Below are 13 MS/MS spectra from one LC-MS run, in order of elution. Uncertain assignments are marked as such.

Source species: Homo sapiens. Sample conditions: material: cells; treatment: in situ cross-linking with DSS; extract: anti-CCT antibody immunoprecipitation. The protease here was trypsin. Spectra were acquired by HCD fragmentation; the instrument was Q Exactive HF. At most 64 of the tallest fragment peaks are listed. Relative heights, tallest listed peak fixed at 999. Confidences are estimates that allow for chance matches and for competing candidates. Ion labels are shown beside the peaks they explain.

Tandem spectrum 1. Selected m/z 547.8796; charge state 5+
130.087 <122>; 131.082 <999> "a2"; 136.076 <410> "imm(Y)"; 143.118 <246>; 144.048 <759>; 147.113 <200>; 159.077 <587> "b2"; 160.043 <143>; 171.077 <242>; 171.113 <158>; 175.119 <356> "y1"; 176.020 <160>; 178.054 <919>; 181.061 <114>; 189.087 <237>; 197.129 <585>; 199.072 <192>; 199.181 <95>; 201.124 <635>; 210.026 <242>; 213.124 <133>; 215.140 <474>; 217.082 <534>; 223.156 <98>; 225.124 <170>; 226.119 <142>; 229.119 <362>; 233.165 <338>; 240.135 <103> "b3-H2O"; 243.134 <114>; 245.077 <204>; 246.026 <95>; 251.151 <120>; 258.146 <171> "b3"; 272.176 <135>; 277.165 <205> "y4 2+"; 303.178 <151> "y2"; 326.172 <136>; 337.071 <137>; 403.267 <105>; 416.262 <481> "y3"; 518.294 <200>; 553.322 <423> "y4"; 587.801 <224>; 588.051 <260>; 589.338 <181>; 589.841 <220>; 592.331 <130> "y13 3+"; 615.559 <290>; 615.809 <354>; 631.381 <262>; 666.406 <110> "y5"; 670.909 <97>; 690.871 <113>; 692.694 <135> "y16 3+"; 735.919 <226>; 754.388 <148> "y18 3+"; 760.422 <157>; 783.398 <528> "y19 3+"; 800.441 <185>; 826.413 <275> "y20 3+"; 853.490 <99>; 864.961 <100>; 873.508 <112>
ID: SAVESGQADDERVREYYLLHLQR as its M+1 isotope
P(correct): 0.98
Organism: Homo sapiens
Stretches of unproven order: S1-A2, G6-Q7, A8-D10, E11-L18

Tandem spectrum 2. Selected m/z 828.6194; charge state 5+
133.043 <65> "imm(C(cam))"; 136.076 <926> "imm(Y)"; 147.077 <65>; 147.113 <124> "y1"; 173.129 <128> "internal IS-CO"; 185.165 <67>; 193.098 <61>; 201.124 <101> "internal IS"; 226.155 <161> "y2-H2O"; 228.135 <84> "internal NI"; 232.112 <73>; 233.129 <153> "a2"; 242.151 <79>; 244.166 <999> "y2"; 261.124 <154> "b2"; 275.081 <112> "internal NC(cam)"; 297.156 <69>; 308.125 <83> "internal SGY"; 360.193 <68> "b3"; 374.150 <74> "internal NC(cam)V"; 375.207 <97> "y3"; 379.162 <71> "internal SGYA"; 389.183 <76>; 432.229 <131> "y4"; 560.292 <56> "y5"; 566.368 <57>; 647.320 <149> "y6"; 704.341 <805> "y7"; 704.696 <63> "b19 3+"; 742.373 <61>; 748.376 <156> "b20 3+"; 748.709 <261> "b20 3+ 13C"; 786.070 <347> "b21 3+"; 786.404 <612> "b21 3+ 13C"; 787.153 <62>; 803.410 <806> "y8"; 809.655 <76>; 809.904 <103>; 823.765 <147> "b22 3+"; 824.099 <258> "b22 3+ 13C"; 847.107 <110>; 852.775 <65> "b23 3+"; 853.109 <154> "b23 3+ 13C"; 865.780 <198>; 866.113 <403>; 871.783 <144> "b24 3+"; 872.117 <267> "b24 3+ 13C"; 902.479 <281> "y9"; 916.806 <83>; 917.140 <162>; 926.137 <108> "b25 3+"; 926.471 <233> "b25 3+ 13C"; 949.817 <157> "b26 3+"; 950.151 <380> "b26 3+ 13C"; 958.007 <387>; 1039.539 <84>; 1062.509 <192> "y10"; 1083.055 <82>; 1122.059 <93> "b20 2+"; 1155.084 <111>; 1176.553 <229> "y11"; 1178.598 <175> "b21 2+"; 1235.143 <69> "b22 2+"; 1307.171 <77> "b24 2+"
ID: YPVNSVNILKAHGRSQMESMLISGYALNC(cam)VVGSQGMPK as its M+3 isotope
P(correct): 0.98
Organism: Homo sapiens
Stretches of unproven order: Y1-P2, N4-S19

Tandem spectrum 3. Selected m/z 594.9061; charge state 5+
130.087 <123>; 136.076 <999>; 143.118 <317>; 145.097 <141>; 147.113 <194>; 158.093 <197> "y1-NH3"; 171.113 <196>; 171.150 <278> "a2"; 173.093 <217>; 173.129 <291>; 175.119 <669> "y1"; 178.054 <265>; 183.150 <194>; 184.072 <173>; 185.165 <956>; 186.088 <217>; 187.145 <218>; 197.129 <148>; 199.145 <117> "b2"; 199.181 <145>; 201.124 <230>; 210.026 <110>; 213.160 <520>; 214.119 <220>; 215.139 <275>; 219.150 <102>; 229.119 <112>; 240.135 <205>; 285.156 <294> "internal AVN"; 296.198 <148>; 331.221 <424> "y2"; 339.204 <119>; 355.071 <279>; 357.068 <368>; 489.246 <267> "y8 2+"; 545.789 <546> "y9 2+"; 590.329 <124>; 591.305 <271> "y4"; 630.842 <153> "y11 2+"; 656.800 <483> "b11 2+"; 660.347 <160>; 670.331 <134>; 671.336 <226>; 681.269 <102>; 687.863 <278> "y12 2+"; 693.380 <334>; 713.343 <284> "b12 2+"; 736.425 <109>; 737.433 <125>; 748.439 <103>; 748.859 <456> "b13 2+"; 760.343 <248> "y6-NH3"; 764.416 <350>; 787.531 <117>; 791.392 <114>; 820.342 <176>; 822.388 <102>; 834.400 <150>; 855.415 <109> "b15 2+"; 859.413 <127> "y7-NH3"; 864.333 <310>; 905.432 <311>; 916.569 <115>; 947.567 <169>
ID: VVNSC(cam)HRQMAEIAVNAVLTVADMERR as its M+1 isotope
P(correct): 0.90
Organism: Homo sapiens
Stretches of unproven order: N3-E11, A16-V17, T19-D22, M23-E24

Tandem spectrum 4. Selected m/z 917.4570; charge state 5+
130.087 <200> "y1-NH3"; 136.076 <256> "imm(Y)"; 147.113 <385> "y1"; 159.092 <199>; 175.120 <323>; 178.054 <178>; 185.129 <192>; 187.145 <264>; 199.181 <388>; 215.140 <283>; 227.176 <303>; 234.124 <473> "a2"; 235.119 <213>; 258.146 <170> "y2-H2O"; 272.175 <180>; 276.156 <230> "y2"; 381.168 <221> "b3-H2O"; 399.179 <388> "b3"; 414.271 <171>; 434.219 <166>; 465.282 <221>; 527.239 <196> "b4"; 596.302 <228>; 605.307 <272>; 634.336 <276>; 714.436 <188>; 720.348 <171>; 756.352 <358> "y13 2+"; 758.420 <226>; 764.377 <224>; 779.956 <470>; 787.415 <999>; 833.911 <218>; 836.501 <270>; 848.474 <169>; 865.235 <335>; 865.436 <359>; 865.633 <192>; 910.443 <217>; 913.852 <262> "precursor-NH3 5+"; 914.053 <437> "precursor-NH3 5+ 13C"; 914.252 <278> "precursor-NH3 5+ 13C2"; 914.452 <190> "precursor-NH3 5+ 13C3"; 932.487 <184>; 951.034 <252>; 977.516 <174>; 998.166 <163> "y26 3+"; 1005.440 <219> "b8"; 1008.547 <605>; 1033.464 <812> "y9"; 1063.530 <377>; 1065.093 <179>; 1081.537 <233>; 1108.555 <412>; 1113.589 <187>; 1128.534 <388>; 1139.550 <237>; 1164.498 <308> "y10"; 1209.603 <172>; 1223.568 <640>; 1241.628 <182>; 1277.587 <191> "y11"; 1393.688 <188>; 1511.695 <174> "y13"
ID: NFHQYSVEGGKETLTPSELRDLVTQQLPHLMPSNC(cam)GLEEK as its M+1 isotope
P(correct): 0.85
Runners-up: another sequence or form (confidence 0.15)
Organism: Homo sapiens
Stretches of unproven order: N1-H3, Y5-E8, G9-L14, T15-L27, P28-H29, P32-E38

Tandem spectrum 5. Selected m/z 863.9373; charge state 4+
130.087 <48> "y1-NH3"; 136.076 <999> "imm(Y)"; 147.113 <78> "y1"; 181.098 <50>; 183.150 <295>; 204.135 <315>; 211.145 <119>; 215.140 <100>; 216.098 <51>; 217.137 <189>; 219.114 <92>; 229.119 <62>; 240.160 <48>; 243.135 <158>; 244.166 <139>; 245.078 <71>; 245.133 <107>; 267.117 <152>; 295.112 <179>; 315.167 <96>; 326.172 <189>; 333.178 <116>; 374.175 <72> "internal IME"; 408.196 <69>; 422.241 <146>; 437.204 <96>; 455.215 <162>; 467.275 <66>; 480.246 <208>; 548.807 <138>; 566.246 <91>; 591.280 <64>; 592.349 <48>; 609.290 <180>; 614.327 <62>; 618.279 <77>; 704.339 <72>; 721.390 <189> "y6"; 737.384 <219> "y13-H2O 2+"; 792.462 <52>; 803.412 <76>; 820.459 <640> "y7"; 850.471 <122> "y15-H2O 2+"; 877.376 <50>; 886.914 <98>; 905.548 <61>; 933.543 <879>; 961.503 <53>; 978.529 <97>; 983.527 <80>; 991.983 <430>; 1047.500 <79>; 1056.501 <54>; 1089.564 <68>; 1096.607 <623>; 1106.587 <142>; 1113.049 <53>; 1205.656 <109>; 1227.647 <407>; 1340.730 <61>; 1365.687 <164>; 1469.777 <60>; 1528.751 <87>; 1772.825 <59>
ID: SAQIMESQYGHLFDKIIINDDLTVAFNELK
P(correct): 0.30
Runners-up: another sequence or form (confidence 0.70)

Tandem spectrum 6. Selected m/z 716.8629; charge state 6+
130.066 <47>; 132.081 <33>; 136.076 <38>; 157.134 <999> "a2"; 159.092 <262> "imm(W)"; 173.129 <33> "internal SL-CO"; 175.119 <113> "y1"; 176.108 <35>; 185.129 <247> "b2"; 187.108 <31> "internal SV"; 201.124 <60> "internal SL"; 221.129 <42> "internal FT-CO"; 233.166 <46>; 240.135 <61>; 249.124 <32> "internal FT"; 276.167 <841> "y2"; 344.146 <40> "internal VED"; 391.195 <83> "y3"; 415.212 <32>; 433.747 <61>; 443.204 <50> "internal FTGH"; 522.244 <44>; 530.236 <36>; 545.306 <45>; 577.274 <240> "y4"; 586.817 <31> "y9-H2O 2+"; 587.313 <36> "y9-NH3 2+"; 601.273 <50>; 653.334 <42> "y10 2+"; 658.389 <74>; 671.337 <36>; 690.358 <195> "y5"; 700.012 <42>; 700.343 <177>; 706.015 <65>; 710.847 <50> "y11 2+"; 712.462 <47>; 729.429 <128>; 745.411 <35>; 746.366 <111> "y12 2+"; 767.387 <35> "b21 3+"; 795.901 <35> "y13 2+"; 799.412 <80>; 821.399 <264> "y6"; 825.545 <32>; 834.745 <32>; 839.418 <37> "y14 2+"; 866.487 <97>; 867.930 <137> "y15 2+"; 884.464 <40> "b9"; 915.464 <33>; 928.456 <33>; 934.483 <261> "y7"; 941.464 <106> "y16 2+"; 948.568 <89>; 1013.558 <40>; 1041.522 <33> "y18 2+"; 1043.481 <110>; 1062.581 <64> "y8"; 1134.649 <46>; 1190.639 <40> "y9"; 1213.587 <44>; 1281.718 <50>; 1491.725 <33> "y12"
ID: AIFTGHSAVVEDVAWHLLHESLFGSVADDQKLMIWDTR as its M+2 isotope
P(correct): 0.99
Organism: Homo sapiens
Stretches of unproven order: A1-I2, F3-V9, V10-E20

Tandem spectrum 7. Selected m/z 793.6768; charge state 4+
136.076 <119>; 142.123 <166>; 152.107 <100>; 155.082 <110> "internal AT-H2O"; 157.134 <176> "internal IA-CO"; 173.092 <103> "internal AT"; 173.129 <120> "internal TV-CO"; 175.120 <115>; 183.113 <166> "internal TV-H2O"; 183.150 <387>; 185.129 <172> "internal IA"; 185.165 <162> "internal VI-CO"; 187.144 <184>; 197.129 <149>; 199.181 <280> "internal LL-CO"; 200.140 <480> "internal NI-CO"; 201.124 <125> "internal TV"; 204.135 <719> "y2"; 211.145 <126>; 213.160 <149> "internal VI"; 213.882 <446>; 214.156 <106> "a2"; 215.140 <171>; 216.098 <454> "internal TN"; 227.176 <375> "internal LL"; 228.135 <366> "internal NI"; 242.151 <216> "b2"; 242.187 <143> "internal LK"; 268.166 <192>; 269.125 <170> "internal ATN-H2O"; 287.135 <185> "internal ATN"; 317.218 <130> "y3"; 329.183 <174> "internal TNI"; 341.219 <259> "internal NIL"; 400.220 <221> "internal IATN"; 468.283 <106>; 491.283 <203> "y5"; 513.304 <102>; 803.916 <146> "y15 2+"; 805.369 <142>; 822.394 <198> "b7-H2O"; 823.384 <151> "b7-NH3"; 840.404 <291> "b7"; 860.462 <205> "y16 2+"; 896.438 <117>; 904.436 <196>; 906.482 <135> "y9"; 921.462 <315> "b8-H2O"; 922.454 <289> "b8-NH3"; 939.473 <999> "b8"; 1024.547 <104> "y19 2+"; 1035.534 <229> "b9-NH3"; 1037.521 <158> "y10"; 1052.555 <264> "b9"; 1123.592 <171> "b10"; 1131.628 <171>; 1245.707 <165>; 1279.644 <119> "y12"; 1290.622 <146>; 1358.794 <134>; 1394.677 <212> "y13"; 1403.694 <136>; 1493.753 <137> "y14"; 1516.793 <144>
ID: QLLHSC(cam)TVIATNILLVDEIMRAGMSSLKG as its M+1 isotope
P(correct): 0.99
Organism: Homo sapiens
Stretches of unproven order: Q1-L2, L3-T7, T11-I13, E18-I19, R21-M24, K28-G29

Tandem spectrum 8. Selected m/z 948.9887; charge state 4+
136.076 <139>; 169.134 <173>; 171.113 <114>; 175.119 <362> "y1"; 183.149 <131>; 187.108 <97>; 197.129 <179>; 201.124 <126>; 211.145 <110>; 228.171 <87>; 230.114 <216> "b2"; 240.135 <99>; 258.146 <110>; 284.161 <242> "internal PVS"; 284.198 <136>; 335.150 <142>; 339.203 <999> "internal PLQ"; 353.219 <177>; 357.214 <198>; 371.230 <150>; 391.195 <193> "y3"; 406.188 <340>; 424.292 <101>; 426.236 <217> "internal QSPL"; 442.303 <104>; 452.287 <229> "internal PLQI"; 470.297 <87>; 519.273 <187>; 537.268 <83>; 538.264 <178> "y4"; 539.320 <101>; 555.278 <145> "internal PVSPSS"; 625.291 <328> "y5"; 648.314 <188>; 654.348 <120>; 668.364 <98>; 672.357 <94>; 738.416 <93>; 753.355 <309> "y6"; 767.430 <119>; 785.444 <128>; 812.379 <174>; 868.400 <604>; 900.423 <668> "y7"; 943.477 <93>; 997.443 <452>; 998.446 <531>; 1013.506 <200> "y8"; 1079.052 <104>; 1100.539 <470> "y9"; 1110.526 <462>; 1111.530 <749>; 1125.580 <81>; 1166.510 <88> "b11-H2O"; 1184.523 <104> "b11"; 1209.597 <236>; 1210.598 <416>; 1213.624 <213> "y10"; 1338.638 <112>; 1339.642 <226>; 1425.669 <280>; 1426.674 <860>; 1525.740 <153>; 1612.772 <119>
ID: TQSTFEGFAQSPLQIPVSPSSSSTLLSLFQSFSER as its M+2 isotope
P(correct): 0.85
Runners-up: another sequence or form (confidence 0.15)
Organism: Homo sapiens
Stretches of unproven order: T1-Q2, S3-S11, P12-L25, S33-E34

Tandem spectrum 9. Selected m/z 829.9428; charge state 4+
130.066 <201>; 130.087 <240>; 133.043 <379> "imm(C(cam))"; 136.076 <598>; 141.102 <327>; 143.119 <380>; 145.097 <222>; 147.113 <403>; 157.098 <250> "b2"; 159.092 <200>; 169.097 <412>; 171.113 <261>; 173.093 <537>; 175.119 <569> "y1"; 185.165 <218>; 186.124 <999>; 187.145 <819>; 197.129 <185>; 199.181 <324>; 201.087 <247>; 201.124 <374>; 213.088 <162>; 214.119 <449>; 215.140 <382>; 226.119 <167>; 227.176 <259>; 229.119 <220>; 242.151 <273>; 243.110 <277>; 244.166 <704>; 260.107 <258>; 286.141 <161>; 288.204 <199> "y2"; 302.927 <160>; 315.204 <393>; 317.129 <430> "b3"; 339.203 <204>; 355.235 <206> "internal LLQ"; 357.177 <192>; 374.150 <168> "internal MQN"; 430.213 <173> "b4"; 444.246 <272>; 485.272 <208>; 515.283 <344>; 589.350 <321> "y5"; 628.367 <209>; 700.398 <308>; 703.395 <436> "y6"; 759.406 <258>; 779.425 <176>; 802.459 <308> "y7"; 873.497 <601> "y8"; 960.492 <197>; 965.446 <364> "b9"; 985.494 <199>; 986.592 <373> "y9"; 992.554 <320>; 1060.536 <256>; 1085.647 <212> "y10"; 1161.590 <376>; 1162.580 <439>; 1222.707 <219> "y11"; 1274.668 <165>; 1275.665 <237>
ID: VGC(cam)LTTDFAMQNVLLQMGLHVLAVNGMLIR as its M+2 isotope
P(correct): 0.85
Runners-up: another sequence or form (confidence 0.15)
Organism: Homo sapiens
Stretches of unproven order: V1-G2, T5-A9, M10-L19, G26-L28

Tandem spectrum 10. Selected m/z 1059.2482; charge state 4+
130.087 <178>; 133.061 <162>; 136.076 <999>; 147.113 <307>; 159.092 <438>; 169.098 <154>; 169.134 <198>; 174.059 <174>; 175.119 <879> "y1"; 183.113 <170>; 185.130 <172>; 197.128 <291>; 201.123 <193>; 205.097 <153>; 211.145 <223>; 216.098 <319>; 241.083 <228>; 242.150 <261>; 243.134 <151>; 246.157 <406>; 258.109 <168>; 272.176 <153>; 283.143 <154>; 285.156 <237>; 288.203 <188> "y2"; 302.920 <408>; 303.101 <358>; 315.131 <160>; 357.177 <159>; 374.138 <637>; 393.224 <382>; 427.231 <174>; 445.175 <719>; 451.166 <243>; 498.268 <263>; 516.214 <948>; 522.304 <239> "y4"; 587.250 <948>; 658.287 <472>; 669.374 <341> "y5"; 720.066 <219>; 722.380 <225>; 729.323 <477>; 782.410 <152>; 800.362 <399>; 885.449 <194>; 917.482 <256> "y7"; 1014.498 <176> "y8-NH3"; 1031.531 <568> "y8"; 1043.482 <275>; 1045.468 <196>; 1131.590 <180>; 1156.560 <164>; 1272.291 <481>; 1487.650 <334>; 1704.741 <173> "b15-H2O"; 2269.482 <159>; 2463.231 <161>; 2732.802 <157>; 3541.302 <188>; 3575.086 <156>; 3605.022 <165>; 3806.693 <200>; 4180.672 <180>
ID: MGGEQEEERFDGMLLAMAQQHEGGVQELVNTFFSFLR as its M+3 isotope
P(correct): 0.20
Runners-up: MGGEQEEERFDGMLLAMAQQHEGGVQ(deam)ELVNTFFSFLR as its M+2 isotope (confidence 0.10); MGGEQ(deam)EEERFDGMLLAMAQQHEGGVQELVNTFFSFLR as its M+2 isotope (confidence 0.10); MGGEQEEERFDGMLLAMAQQ(deam)HEGGVQELVNTFFSFLR as its M+2 isotope (confidence 0.10); another sequence or form (confidence 0.50)
The extra dalton could be deamidation or an isotope peak.

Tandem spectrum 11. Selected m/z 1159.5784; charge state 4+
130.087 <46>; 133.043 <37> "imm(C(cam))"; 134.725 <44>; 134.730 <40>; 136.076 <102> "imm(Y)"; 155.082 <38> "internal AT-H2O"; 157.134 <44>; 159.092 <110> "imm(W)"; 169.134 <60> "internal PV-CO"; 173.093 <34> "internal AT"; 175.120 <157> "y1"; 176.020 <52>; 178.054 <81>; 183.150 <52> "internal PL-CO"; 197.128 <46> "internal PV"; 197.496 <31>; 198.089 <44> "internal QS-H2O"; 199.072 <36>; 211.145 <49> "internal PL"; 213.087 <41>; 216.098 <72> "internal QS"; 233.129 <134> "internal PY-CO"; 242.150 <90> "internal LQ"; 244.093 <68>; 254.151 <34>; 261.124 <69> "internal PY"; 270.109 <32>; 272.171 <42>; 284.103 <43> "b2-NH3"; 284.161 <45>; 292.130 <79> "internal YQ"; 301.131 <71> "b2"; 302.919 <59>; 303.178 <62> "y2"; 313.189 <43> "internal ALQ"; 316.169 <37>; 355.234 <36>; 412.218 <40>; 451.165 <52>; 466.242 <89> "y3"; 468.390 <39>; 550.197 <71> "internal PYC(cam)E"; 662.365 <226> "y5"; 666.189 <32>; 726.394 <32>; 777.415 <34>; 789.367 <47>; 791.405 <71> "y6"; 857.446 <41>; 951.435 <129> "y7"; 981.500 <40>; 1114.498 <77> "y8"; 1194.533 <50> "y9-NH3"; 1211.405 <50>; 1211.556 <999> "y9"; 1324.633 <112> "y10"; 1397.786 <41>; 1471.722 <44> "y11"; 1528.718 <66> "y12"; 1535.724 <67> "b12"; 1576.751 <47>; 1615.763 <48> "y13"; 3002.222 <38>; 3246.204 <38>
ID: WNMLKDEDKDLFPLLEC(cam)LSSVATALQSGFLPYC(cam)EPVYQR as its M+2 isotope
P(correct): 0.90
Organism: Homo sapiens
Stretches of unproven order: W1-N2, M3-F12, P13-Q26, P35-V36

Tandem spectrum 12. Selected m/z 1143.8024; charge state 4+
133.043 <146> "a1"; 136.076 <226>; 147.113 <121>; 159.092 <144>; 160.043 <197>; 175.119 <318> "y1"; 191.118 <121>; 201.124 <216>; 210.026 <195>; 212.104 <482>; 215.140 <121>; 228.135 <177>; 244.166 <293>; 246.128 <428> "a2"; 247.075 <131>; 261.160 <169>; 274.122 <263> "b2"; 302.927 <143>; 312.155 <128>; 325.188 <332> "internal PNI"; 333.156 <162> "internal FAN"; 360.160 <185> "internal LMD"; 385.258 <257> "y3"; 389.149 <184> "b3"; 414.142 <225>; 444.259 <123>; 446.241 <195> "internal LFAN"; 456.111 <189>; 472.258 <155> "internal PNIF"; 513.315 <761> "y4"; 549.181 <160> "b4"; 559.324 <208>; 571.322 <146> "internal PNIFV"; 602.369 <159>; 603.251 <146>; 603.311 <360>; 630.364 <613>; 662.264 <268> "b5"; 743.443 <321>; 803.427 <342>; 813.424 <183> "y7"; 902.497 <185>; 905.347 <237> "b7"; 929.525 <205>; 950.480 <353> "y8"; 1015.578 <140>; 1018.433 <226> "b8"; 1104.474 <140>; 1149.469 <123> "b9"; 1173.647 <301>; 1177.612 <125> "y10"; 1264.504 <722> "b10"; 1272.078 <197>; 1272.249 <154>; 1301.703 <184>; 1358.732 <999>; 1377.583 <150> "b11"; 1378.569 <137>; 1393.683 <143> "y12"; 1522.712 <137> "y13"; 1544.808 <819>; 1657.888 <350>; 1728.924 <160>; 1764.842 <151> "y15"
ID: C(cam)LDC(cam)INELMDILFANPNIFVGENILEESENLHNADQPLR as its M+2 isotope
P(correct): 0.70
Runners-up: C(cam)LDC(cam)INELMDILFANPN(deam)IFVGENILEESENLHNADQPLR as its M+1 isotope (confidence 0.05); C(cam)LDC(cam)INELMDILFAN(deam)PNIFVGENILEESENLHNADQPLR as its M+1 isotope (confidence 0.05); C(cam)LDC(cam)INELMDILFANPNIFVGEN(deam)ILEESENLHNADQPLR as its M+1 isotope (confidence 0.05)
The extra dalton could be deamidation or an isotope peak.

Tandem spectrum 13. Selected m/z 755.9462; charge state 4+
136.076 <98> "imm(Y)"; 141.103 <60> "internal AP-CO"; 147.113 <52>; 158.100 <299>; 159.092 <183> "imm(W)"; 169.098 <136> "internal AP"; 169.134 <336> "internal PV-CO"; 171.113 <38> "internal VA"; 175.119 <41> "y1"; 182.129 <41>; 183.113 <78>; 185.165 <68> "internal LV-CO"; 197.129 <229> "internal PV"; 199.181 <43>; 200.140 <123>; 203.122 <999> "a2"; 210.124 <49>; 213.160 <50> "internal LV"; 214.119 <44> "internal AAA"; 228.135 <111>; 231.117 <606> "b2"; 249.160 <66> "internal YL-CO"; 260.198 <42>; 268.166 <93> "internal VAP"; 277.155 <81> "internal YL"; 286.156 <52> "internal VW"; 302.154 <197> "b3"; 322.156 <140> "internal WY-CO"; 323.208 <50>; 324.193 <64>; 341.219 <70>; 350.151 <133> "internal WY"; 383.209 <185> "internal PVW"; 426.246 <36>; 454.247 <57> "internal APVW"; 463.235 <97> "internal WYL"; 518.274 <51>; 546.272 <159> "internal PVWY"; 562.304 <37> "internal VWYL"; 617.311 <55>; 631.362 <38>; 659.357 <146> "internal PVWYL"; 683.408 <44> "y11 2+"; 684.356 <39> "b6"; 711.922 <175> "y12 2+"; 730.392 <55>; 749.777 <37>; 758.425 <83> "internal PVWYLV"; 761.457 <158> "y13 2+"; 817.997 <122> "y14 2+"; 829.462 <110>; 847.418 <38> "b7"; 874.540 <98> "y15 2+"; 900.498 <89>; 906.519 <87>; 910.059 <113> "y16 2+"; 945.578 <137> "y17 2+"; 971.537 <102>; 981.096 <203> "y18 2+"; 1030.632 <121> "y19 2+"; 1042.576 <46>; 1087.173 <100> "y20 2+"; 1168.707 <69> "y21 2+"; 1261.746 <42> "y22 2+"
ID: MVAPVWYLVAAALLVGFILFLTRSRGR as its M+1 isotope
P(correct): 0.99
Organism: Homo sapiens
Stretches of unproven order: M1-V2, P4-V5, F17-G26